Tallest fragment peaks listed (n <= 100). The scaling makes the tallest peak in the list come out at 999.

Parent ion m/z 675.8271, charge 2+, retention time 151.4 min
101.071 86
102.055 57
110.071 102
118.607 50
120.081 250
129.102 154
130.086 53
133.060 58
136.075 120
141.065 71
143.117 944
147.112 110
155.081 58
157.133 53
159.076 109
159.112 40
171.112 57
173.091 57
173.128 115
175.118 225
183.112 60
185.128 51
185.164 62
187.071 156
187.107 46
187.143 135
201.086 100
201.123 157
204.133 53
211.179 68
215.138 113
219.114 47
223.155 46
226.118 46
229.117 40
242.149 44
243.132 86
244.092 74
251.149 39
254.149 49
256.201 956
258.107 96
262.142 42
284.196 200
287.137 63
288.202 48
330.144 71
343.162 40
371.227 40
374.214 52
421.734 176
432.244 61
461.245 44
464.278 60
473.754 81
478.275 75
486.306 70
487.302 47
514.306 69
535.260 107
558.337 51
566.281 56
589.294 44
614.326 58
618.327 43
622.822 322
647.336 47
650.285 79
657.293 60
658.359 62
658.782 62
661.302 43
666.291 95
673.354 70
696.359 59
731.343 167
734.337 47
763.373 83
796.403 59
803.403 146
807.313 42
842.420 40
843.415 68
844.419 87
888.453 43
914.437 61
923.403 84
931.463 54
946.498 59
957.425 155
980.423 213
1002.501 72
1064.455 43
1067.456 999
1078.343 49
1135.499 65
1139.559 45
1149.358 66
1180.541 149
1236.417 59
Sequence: [+57.0215]-LLSGC[+57.0215]LDC[+57.0215]LSR [leaning]
Peak labels: 143.117 a_1+, 171.112 b_1+, 175.118 y_1+, 256.201 a_2+, 284.196 b_2+, 371.227 b_3+, 535.260 y_4+, 650.285 y_5+, 763.373 y_6+, 923.403 y_7+, 980.423 y_8+, 1067.456 y_9+, 1180.541 y_10+

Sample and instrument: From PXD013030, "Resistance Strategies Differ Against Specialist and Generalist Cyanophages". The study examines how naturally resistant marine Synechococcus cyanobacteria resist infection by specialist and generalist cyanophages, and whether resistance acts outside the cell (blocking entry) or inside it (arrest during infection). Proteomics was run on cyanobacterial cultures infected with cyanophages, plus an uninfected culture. Experimental condition: organism: Synechococcus; treatment: cyanophage infection. Digestion was done with trypsin. Precursors were fragmented using HCD; instrument: Q Exactive.